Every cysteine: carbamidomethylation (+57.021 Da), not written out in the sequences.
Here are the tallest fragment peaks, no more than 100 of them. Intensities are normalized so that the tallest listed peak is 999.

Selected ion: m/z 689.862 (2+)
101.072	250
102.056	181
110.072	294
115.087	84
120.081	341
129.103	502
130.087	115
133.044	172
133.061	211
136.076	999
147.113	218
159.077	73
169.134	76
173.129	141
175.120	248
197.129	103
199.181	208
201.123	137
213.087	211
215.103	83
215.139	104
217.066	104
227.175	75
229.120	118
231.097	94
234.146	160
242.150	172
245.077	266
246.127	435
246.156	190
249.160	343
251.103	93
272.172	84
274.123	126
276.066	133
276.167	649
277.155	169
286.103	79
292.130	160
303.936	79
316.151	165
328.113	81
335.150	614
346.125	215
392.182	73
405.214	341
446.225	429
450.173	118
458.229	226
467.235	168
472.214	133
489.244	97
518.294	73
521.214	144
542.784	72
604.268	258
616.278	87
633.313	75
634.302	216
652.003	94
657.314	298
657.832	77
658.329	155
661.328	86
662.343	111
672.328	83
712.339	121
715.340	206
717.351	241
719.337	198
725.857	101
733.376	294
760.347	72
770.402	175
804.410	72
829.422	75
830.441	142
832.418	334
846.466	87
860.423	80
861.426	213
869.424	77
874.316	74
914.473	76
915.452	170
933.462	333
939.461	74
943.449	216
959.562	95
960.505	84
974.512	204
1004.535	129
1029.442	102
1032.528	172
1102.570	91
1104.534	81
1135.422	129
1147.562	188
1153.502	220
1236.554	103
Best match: IYQLQVLAN(deam)CR
Probability: 0.99
Modified residues: deamidation on N9
Chemical formula: C60H99N17O18S
Observed mass: 1377.709 Da
Stretches of unproven order: none
Assignments: 175.120 = y1, 335.150 = y2, 450.173 = y3, 521.214 = y4, 634.302 = y5, 733.376 = y6, 861.426 = y7, 974.512 = y8, 1102.570 = y9, 633.313 = y10++, 277.155 = b2, 405.214 = b3, 518.294 = b4, 249.160 = a2, 101.072 = imm. Q, 133.044 = imm. C(cam), 136.076 = imm. Y

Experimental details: The sample material stems from Mus musculus. Sample conditions: genotype: wild type; health: healthy. Digested with trypsin. Instrument: Q Exactive HF-X (fragmentation by HCD).